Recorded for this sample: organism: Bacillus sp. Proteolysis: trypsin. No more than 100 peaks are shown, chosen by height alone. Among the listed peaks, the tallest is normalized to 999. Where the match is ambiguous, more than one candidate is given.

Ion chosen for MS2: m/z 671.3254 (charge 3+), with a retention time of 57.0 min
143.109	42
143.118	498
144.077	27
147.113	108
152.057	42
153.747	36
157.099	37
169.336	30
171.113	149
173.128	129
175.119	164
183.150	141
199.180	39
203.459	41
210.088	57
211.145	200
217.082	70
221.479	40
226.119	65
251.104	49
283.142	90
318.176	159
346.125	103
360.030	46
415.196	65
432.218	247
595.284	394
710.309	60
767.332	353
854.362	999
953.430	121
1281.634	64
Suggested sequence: GILGYSEEPLVSGDYNGNK
Confidence in the match: high
Alternative assignments: none in contention
Mods: none | Elemental formula: C88H134N22O32 | Calculated mass: 2010.9535 Da | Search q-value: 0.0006 | Measured neutral mass: 2010.954 Da
Peaks accounted for:
854.36 y8
143.12 a2
595.28 y5
767.33 y7
432.22 y4
211.15 internal PL
318.18 y3
171.11 b2
183.15 internal PL-CO
953.43 y9
147.11 y1
346.13 internal SEE
217.08 internal SE
415.20 y4-NH3
710.31 y6
251.10 internal YS